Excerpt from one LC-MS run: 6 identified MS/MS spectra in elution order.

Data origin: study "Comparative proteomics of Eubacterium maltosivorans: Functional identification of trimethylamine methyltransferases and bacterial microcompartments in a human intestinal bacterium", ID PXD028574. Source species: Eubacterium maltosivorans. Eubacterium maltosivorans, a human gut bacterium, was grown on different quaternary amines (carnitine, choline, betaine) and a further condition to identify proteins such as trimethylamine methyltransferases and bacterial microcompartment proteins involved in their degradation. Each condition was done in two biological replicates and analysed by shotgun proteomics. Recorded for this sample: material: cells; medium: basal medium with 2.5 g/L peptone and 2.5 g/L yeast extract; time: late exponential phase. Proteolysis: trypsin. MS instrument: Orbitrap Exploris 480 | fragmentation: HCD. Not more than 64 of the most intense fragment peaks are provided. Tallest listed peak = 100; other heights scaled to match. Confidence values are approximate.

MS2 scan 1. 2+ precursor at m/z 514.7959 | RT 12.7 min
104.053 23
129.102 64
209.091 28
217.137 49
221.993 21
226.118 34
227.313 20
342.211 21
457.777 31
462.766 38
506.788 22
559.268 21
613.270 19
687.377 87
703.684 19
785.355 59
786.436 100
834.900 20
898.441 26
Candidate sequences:
- NKVNDILGR, high
Annotation: 226.118 b2-NH3 | 342.211 b3 | 457.777 y8^2 | 687.377 y6 | 786.436 y7

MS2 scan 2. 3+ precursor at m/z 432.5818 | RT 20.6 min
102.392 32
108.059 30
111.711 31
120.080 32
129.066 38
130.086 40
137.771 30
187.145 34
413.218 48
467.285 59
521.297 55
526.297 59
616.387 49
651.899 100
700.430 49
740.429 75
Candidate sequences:
- TNQIVTILHEK, high
Annotation: 130.086 y1-NH3 | 413.218 y3 | 526.297 y4 | 740.429 y6

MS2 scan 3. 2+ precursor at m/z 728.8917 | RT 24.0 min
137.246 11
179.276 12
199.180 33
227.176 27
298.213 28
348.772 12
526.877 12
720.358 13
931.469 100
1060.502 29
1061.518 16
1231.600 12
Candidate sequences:
- IIAVEPASCPSLTR, high
Annotation: 199.180 a2 | 227.176 b2 | 298.213 b3 | 931.469 y9 | 1060.502 y10

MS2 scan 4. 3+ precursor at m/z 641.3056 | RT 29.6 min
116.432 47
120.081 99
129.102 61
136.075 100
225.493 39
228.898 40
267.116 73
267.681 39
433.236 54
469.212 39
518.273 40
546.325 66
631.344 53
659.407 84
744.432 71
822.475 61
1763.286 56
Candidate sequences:
- YMAENDTQFYIINATK, high
Annotation: 120.081 imm F | 129.102 y1-H2O | 136.075 imm Y | 267.116 a2 | 433.236 y4 | 546.325 y5 | 659.407 y6 | 822.475 y7

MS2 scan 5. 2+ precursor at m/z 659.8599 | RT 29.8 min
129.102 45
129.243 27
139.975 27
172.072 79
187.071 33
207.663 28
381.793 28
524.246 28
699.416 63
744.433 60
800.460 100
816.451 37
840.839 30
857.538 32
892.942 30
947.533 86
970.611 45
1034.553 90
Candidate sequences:
- GNLSFTSINLPR, high
Annotation: 172.072 b2 | 699.416 y6 | 800.460 y7 | 947.533 y8

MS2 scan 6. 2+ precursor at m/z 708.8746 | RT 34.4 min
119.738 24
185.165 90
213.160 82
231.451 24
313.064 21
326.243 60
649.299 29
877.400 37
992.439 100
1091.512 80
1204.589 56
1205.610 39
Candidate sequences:
- LVLVDEVVEMDR, high
Annotation: 185.165 a2 | 213.160 b2 | 326.243 b3 | 649.299 y5 | 877.400 y7 | 992.439 y8 | 1091.512 y9 | 1204.589 y10